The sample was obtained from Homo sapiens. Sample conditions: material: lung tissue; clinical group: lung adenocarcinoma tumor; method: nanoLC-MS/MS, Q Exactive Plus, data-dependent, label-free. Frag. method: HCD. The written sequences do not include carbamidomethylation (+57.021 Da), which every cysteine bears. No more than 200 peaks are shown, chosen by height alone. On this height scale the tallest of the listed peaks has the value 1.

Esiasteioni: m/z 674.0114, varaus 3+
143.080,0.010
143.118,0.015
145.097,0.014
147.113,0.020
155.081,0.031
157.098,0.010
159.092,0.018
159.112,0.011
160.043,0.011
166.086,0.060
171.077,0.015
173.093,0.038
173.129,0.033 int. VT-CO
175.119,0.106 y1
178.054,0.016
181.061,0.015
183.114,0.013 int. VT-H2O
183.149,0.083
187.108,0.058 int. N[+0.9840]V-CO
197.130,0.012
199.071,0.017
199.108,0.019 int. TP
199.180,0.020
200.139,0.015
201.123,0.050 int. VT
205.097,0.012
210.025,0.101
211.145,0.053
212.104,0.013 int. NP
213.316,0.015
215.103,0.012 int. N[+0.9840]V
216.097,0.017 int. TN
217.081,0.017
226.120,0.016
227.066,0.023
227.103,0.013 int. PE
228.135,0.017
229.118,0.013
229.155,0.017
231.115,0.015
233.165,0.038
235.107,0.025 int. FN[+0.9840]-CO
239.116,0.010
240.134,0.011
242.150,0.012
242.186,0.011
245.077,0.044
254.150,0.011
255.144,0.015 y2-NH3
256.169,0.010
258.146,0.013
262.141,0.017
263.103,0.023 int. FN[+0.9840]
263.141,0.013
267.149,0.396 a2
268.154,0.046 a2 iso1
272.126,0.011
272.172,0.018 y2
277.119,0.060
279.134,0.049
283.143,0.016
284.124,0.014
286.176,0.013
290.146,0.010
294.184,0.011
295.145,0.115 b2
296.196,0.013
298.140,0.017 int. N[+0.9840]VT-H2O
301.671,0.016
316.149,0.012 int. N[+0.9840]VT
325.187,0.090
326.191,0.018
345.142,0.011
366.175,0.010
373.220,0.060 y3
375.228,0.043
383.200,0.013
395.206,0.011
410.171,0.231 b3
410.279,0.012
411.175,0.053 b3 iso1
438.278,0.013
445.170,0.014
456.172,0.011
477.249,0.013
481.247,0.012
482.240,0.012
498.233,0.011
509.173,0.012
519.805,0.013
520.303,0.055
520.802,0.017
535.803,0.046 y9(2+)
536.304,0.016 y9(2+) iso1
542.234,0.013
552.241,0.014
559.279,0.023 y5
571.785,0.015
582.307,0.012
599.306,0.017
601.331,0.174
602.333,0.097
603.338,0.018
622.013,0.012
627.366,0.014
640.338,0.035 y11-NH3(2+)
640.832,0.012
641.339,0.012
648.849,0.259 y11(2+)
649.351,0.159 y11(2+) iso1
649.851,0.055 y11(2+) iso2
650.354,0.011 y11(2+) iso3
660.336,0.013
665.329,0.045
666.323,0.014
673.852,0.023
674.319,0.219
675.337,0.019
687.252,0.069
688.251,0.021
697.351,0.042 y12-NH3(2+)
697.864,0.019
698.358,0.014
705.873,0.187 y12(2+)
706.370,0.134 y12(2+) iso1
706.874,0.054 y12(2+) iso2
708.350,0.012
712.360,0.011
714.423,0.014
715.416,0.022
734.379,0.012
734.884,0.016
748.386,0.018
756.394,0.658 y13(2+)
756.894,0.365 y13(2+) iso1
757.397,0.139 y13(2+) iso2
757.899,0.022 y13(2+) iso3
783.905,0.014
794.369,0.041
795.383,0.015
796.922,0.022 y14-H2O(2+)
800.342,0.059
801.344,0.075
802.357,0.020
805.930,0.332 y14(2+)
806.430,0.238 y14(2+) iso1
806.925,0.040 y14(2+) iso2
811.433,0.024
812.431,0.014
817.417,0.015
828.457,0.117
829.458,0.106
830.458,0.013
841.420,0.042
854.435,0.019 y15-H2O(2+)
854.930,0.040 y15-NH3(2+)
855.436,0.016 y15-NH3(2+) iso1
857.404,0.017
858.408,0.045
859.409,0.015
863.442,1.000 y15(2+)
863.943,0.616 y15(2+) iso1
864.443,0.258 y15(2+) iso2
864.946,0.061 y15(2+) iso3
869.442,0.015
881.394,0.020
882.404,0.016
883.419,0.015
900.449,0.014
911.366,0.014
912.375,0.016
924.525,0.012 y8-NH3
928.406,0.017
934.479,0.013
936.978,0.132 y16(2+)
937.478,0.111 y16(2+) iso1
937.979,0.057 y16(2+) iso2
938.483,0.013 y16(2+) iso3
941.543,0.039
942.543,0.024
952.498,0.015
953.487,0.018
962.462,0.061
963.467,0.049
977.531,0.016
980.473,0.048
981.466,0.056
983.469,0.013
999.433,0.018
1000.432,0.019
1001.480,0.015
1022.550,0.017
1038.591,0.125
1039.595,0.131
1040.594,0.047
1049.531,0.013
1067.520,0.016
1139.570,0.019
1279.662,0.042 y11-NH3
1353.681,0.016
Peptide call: FFN[+0.9840]VTNPEEILRGETPR
Probability: 99%
Calculated mass: 2019.0062 Da | Neutral mass: 2019.012 Da